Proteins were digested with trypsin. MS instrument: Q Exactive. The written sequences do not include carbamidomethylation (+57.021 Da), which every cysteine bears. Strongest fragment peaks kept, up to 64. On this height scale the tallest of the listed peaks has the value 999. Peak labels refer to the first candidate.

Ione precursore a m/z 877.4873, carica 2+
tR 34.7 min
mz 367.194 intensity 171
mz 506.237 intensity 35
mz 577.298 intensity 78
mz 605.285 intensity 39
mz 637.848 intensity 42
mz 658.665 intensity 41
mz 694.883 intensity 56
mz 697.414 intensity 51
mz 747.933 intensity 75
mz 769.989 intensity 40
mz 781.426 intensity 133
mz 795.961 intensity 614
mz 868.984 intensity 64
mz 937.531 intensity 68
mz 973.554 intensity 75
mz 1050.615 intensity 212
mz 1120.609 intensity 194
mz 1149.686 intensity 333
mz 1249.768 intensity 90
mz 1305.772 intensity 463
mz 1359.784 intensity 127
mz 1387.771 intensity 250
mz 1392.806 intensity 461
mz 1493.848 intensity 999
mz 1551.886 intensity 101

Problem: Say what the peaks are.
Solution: 367.194: y3 +YGK | 781.426: y7 | 937.531: y8 +R | 1050.615: y9 +L | 1149.686: y10 +V | 1305.772: y12 +GV | 1392.806: y13 +S | 1493.848: y14 +T | 795.961: y15^2+ +P | 605.285: b6 | 973.554: b9 +VLR | 637.848: b12^2+ +PGF | 1387.771: b13 +I | 577.298: a6 | 1359.784: a13 | 868.984: p-NH3^2+

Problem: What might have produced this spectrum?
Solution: YPTSGVVLRPGFIYGK
Reliability: very high, 99%

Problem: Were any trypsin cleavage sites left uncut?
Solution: The peptide contains none.

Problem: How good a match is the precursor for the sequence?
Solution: Error in ppm: +2.1 (calculated m/z 877.4854).

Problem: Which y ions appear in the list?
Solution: y3, y7, y8, y9, y10, y12, y13, y14 and y15.